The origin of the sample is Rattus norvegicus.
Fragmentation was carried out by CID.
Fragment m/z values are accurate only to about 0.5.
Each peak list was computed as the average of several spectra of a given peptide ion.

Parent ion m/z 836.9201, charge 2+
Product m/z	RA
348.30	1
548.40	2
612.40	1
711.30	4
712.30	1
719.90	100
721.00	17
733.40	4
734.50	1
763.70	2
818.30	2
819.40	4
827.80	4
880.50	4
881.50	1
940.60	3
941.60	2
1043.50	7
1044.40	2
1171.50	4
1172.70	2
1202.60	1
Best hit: FSPGLQYFGQSLSGGK (near certain)
Modified residues: none; Formula: C77H113N19O23; Intensity explained: 80%; Stretches of unproven order: P3-L5, G9-Q10, S11-L12, S13-K16
Labelled peaks:
- y4, 348.30
- y6, 548.40
- b6-H2O, 612.40
- y14++, 719.90
- y8, 733.40
- y8 isotope, 734.50
- y15++, 763.70
- y9, 880.50
- y9 isotope, 881.50
- b8, 940.60
- b8 isotope, 941.60
- y10, 1043.50
- y10 isotope, 1044.40
- y11, 1171.50
- y11 isotope, 1172.70